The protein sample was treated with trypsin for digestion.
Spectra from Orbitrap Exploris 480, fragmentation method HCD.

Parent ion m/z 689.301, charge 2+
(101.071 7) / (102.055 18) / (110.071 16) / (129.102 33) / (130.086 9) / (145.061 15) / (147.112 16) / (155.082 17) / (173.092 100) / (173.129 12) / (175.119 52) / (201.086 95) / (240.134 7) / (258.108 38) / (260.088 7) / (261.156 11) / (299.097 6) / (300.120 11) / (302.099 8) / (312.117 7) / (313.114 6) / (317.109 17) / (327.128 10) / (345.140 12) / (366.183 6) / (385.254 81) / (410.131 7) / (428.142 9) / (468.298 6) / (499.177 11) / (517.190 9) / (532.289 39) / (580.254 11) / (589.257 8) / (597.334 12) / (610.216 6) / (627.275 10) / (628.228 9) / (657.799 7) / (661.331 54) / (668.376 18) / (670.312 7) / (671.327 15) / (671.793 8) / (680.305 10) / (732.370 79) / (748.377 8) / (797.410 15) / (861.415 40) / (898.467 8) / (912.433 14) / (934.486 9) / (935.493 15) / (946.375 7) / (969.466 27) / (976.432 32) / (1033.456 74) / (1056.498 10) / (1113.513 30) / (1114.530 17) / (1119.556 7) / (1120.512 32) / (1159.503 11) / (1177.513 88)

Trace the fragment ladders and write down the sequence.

The precursor, m/z 689.301 with charge state 2+, has neutral mass 1376.587 Da.

The y-ion series, read from the C-terminus, with a start of 19.018 (water plus a proton):
y1 175.119: +156.101 = R
y3 385.254: +210.135 = a gap that fits L/I + P (order open)
y4 532.289: +147.035 = M(+15.99)
y5 661.331: +129.042 = E
y6 732.370: +71.039 = A
y7 861.415: +129.045 = E
y8 976.432: +115.017 = D
y9 1033.456: +57.024 = G
y11 1177.513: +144.057 = a gap that fits G + S (order open)
The whole peptide (MH+) lies 200.08 above the last y ion, matching a gap that fits A + E (order open)

b ladder (N-terminus first), start = proton (1.007):
b2 201.086: +200.079 = a gap that fits A + E (order open)
b3 258.108: +57.022 = G
b4 345.140: +87.032 = S
b6 517.190: +172.050 = a gap that fits D + G (order open)

These steps get as far as {200.079}GSGDEAEM(+15.99){210.135}R, leaving the gaps open.

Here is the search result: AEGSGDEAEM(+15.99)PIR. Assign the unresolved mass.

Gap 200.079 -> AE (200.080)
Gap 210.135 -> PI (210.137)
Calculated mass 1376.588 Da; observed 1376.587 Da.

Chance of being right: 99%
Ions assigned: 173.092 [a2], 201.086 [b2], 1177.513 [y11], 385.254 [y3], 732.370 [y6], 1033.456 [y9], 661.331 [y5], 175.119 [y1], 861.415 [y7], 532.289 [y4], 258.108 [b3], 976.432 [y8], 1113.513 [y11-CH4SO], 969.466 [y9-CH4SO], 102.055 [E immonium], 317.109 [internal GSGD], 145.061 [internal GS], 797.410 [y7-CH4SO], 912.433 [y8-CH4SO], 345.140 [b4], 597.334 [y5-CH4SO], 499.177 [b6-H2O], 580.254 [y11-H2O 2+], 1159.503 [y11-H2O], 1056.498 [y10-CH4SO], 327.128 [b4-H2O], 517.190 [b6], 589.257 [y11 2+], 302.099 [internal GDE], 260.088 [internal SGD]